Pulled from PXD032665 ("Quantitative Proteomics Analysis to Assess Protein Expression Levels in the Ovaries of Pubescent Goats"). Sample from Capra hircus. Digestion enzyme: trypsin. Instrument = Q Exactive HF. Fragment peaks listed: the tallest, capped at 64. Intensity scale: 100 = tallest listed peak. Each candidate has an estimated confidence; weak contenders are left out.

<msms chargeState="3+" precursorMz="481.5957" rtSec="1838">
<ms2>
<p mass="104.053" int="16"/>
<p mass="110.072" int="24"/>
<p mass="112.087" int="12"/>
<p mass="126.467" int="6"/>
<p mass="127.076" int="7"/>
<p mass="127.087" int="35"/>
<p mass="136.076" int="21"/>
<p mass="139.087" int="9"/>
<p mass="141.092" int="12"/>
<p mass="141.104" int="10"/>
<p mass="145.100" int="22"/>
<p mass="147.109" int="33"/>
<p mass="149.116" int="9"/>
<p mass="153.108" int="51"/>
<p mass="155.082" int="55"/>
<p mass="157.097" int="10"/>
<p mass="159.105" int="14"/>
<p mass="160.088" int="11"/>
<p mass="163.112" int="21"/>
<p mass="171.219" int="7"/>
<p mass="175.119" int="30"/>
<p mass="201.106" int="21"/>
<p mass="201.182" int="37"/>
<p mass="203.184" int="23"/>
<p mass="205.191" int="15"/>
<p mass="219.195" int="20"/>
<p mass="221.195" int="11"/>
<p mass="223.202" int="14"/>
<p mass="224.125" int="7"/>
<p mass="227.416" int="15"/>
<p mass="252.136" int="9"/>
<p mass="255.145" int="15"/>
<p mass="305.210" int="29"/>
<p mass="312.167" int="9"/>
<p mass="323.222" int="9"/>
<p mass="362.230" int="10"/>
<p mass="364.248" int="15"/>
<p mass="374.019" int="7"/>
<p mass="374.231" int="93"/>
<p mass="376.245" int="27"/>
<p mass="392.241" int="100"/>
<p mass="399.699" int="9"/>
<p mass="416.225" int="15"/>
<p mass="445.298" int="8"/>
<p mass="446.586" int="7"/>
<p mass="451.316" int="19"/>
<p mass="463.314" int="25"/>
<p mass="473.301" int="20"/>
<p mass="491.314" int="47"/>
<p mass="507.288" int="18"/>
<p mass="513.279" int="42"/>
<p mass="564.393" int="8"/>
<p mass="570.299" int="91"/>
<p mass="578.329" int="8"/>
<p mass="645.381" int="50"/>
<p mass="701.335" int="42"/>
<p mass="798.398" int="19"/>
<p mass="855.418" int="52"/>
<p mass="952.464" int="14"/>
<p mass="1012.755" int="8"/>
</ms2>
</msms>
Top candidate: [+304.2054]-SVPGPMGPSGPR
Est. probability: 0.99
Modifications: an iTRAQ 8-plex tag on the N-terminus
Calculated monoisotopic mass: 1441.7654 Da
Precursor error: -0.1 ppm
Intensity explained: 53%
Backbone bonds with an ion: 9 of 11
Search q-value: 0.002
Cleavage: one end was not made by the enzyme
Order taken from the database: S9-P11
Peak identities:
104.053  Imm-M
112.087  Imm-R-NH3
127.087  int(PG-CO)
155.082  int(PG)
175.119  y1
252.136  int(PGP)
255.145  y2-NH3
305.210  tag ion
312.167  y3-NH3
364.248  a1
392.241  b1
399.699  y8++
416.225  y4
463.314  a2
473.301  b2-H2O
491.314  b2
513.279  y5
570.299  y6
645.381  b4
701.335  y7
798.398  y8
855.418  y9
952.464  y10